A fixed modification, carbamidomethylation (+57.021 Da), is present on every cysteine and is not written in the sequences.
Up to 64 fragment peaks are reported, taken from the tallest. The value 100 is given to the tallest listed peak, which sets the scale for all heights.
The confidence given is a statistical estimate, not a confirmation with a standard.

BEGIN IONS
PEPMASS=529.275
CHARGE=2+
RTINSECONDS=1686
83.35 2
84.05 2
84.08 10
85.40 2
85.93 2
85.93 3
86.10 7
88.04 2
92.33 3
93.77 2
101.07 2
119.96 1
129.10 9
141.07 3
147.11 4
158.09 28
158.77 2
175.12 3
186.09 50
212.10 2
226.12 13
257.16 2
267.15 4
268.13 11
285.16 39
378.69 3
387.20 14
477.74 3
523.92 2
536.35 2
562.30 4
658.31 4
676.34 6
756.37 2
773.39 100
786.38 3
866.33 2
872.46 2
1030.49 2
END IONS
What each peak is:
y1 +R	175.12
y5	562.30
y6 +N	676.34
y7 +P	773.39
y7^2	387.20
y8 +V	872.46
b2 +NA	186.09
b3 +V	285.16
y7-NH3	756.37
y7-NH3^2	378.69
b3-H2O	267.15
b3-NH3	268.13
a2	158.09
a3	257.16
int(PN)	212.10
imm Q-NH3	84.05
imm Q	101.07
Best candidate: NAVPNSTQAR [firm]
PTMs: none
Chemical formula: C42H72N16O16
Calculated mass: 1056.5312 Da
Share of listed intensity explained: 77%
Backbone bonds with an ion: 5 of 9
From protein: Interferon-stimulated 20 kDa exonuclease-like 2 (Isg20l2, Q3U1G5)
Organism: Mus musculus
Stretches of unproven order: N1-A2, S6-A9

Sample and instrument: The sample derives from Mus musculus. Conditions of this sample: strain: F9; tumor type: teratocarcinoma; extract: membrane-enriched fraction. Proteolysis was carried out with trypsin. Spectra were acquired by HCD fragmentation; the instrument was Q Exactive.